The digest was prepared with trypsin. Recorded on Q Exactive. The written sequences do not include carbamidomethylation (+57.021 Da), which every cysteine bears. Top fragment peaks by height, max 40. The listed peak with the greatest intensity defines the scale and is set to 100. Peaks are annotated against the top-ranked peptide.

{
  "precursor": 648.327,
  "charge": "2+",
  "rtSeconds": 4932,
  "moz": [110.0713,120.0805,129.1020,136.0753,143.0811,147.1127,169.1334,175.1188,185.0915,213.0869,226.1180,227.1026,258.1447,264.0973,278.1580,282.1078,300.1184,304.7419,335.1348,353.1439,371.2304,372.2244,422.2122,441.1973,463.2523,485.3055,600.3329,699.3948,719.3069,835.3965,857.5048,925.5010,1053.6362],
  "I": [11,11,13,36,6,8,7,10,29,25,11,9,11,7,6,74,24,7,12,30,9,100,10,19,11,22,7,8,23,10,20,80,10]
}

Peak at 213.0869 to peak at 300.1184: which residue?
The gap comes to 87.0315. The residue that fits is serine (S), residue mass 87.0320.

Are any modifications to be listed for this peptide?
None.

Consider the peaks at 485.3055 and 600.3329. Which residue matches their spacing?
A gap of 115.0274 fits aspartate (D), residue mass 115.0269.

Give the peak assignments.
m/z 147.1127: y1 +K
m/z 372.2244: y4 +PGA
m/z 485.3055: y5 +L
m/z 600.3329: y6 +D
m/z 699.3948: y7 +V
m/z 925.5010: y9 +PE
m/z 463.2523: y9 2+
m/z 213.0869: b2 +DP
m/z 300.1184: b3 +S
m/z 129.1020: y1-H2O
m/z 258.1447: y3-NH3
m/z 282.1078: b3-H2O
m/z 353.1439: b4-H2O
m/z 185.0915: a2
m/z 226.1180: PGA internal
m/z 227.1026: PE internal
m/z 441.1973: PEVD internal

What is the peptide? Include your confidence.
DPSAPEVDLPGAK
Assignment confidence: 0.99
Alternatives: -

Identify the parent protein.
glutamate--tRNA ligase (SHCRBa_185_C01_R_10, A0A059Q371, Saccharum hybrid), residues 192 to 204.

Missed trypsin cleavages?
None present.

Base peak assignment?
m/z 372.2244 is assigned as y4, that is, the last 4 residues (PGAK), charge 1+.